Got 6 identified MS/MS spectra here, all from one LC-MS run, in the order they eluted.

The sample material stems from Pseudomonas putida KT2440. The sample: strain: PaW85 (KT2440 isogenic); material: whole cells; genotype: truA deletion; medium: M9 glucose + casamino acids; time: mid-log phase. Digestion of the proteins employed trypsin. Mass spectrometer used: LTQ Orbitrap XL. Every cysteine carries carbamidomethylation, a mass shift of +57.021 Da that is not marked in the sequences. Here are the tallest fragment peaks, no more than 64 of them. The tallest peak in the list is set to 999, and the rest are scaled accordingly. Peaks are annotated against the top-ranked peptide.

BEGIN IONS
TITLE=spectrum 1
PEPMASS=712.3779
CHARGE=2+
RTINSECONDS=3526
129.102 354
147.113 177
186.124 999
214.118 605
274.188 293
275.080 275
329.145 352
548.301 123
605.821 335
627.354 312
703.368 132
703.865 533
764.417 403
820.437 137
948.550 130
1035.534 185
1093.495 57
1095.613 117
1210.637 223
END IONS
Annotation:
m/z 147.113: y1 +K
m/z 820.437: y7
m/z 948.550: y8 +K
m/z 1095.613: y9 +F
m/z 548.301: y9++
m/z 1210.637: y10 +D
m/z 605.821: y10++
m/z 214.118: b2 +NV
m/z 329.145: b3 +D
m/z 129.102: y1-H2O
m/z 186.124: a2
m/z 703.368: p-H2O++
m/z 703.865: p-NH3++
Possible sequences: {"NVDFKTDKESLK": 0.90}
Formula: C62H102N16O22
Mass error: +4.1 ppm
Explained intensity: 73%
Bonds covered: 5 of 11
Order not fixed by the main ion series: N1-V2, T6-L11

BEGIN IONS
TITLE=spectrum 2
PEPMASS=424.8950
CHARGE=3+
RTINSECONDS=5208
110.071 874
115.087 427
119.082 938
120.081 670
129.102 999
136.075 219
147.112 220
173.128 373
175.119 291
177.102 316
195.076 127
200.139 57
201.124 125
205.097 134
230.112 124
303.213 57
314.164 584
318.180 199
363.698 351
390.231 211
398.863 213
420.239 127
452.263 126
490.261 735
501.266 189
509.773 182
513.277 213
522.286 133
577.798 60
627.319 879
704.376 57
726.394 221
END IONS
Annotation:
m/z 175.119: y1 +R
m/z 490.261: y4 +SVE
m/z 627.319: y5 +H
m/z 314.164: y5++
m/z 726.394: y6 +V
m/z 363.698: y6++
m/z 420.239: y7++ +L
m/z 522.286: y9++ +GF
m/z 230.112: b2 +TQ
m/z 513.277: y9-H2O++
m/z 577.798: y10-NH3++
m/z 177.102: internal GF-CO
m/z 205.097: internal GF
m/z 318.180: internal GFL
m/z 110.071: H immonium
m/z 120.081: F immonium
Possible sequences: {"TQGFLVHSVER": 0.99}
Formula: C56H89N17O17
Mass error: +0.7 ppm
Explained intensity: 57%
Bonds covered: 6 of 10
Order not fixed by the main ion series: T1-Q2, G3-F4, S8-E10

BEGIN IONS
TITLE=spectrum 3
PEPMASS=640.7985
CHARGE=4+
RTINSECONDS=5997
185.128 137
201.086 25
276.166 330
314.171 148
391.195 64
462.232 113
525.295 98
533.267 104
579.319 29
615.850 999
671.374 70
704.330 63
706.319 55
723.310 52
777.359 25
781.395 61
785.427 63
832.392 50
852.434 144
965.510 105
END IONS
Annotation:
m/z 276.166: y2 +TR
m/z 391.195: y3 +D
m/z 462.232: y4 +A
m/z 533.267: y5 +A
m/z 704.330: y7 +GN
m/z 832.392: y9 +GA
Possible sequences: {"ADEQLNEKDLNVEETGAGNAADTR": 0.90}
Formula: C102H166N32O45
Mass error: -1.4 ppm
Explained intensity: 26%
Bonds covered: 6 of 23
Order not fixed by the main ion series: A1-T15, G16-A17, G18-N19, T23-R24

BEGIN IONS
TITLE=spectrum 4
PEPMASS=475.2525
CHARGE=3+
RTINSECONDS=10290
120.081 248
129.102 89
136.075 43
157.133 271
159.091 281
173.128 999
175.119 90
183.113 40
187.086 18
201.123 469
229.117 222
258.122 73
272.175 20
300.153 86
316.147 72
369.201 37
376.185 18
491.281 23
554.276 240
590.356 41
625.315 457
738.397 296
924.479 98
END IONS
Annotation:
m/z 175.119: y1 +R
m/z 369.201: y3 +GH
m/z 554.276: y5 +GQ
m/z 625.315: y6 +A
m/z 738.397: y7 +L
m/z 924.479: y8 +W
m/z 201.123: b2 +SL
m/z 316.147: b3 +D
m/z 183.113: b2-H2O
m/z 173.128: a2
m/z 229.117: internal LD
m/z 258.122: internal AW
m/z 300.153: internal DLA
m/z 159.091: W immonium
Possible sequences: {"SLDLAWLAGQGHR": 0.99}
Formula: C63H98N20O18
Mass error: -0.8 ppm
Explained intensity: 82%
Bonds covered: 8 of 12
Order not fixed by the main ion series: S1-L2, L4-A5, G9-Q10, G11-H12

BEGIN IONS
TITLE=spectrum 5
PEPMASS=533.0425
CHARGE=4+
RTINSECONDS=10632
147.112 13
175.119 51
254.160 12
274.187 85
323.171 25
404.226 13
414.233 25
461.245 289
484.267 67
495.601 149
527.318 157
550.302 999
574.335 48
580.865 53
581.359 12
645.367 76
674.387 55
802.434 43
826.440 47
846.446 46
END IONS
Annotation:
m/z 175.119: y1 +R
m/z 274.187: y2 +V
m/z 846.446: y7
m/z 550.302: y9++ +PR
m/z 414.233: b4
m/z 527.318: b5 +L
m/z 674.387: b6 +F
m/z 254.160: internal PR
Possible sequences: {"KGDLLFQIDPRPFQAEVR": 0.90}
Formula: C97H153N27O27
Mass error: -1.0 ppm
Explained intensity: 63%
Bonds covered: 7 of 17
Order not fixed by the main ion series: K1-L4, Q7-D9, P10-R11, P12-E16

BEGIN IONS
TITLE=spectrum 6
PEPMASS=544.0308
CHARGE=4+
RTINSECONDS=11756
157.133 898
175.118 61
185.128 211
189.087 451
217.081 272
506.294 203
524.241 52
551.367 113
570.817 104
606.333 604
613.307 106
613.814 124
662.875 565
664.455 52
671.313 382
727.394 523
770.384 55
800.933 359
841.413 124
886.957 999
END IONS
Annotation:
m/z 175.118: y1 +R
m/z 506.294: y8++
m/z 570.817: y9++ +E
m/z 606.333: y10++ +A
m/z 662.875: y11++ +L
m/z 727.394: y12++ +E
m/z 800.933: y13++ +F
m/z 886.957: y15++ +GD
m/z 185.128: b2 +AL
m/z 157.133: a2
m/z 189.087: internal SE-CO
m/z 217.081: internal SE
Possible sequences: {"ALSEGDFELAEHLLGRPYR": 0.99}
Formula: C97H149N27O30
Mass error: -1.0 ppm
Explained intensity: 84%
Bonds covered: 9 of 18
Order not fixed by the main ion series: A1-L2, S3-E4, G5-D6, H12-Y18